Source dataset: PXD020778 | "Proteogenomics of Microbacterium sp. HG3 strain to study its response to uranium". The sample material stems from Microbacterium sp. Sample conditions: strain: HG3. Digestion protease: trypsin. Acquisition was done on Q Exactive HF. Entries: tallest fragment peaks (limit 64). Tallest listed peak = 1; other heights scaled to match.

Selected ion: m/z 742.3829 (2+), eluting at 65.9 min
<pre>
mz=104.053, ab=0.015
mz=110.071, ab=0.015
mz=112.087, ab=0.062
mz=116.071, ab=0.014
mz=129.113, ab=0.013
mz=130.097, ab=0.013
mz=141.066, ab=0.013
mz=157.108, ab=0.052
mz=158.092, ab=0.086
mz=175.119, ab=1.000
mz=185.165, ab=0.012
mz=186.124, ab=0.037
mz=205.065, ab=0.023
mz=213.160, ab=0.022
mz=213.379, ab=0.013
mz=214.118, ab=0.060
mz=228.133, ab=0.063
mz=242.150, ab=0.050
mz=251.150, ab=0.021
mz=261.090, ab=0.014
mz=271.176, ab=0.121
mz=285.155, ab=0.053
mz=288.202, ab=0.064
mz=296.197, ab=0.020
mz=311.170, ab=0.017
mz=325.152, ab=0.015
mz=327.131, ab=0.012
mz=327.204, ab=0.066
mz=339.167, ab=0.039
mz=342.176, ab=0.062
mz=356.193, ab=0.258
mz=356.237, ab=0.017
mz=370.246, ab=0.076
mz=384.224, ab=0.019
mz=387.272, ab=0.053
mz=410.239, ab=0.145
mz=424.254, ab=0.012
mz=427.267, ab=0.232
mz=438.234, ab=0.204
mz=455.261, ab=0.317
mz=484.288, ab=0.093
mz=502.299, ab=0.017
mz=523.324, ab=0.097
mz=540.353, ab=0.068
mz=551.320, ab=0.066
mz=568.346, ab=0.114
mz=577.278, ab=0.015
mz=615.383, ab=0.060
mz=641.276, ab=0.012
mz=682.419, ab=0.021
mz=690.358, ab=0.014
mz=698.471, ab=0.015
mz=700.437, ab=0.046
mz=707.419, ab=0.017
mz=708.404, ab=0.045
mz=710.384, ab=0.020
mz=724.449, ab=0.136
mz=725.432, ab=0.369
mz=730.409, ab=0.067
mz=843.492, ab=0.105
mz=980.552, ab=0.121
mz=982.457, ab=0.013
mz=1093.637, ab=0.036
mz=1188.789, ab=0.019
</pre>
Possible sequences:
- GM[+15.9949]GELHLDILVDR [99%]
Modifications: oxidation on M2; Calculated mass: 1482.7501 Da; Bond coverage: 8 of 12; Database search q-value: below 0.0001; Neutral mass: 1482.751 Da; Residues whose order the peaks leave open: G1-M2, G3-E4, L10-D12
Annotation: 104.053 -> Imm-M, 110.071 -> Imm-H, 112.087 -> Imm-R-NH3, 129.113 -> Imm-R, 141.066 -> b2-CH4SO, 157.108 -> y1-H2O, 158.092 -> y1-NH3, 175.119 -> y1, 205.065 -> b2, 327.131 -> b4-CH4SO, 484.288 -> y4-H2O, 502.299 -> y4, 615.383 -> y5, 641.276 -> b6, 690.358 -> b7-CH4SO, 710.384 -> precursor-CH4SO 2+, 730.409 -> y6, 843.492 -> y7, 980.552 -> y8, 982.457 -> b9, 1093.637 -> y9